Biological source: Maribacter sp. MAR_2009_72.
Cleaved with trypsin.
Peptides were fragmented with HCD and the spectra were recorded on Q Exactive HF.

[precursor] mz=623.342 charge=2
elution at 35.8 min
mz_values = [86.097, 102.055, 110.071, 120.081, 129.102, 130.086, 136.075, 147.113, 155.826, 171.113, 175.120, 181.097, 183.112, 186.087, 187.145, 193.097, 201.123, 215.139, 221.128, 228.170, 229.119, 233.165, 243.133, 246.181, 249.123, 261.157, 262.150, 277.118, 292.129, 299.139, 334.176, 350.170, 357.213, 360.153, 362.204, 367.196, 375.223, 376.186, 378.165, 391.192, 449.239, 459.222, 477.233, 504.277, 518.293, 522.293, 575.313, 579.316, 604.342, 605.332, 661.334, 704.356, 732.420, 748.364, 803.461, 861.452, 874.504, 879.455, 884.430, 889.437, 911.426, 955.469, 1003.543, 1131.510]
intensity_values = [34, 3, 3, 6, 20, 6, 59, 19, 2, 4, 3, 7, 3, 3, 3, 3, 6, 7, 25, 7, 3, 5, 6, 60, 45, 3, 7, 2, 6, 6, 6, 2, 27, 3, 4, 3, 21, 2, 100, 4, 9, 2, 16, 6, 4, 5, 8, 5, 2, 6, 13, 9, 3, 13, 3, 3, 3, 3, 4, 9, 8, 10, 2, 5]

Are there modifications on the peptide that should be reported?
No, nothing to report.

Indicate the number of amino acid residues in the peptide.
A total of 12 residues.

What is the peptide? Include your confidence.
IEEAATISGNLK (90%)

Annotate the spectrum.
86.097 is imm. L/I, 102.055 is imm. E, 129.102 is y1-H2O, 130.086 is y1-NH3, 147.113 is y1, 215.139 is a2, 243.133 is b2, 357.213 is y3-NH3, 518.293 is y5, 732.420 is y7, 803.461 is y8, 874.504 is y9, 1003.543 is y10
Further peaks fit a co-eluting peptide: KALGYATSSVGQEALESR/3 at m/z 622.99, with 175.120 is y1, 262.150 is y2, 391.192 is y3, 504.277 is y4, 575.313 is y5, 604.342 is b6, 704.356 is y6, 879.455 is b9, 889.437 is y8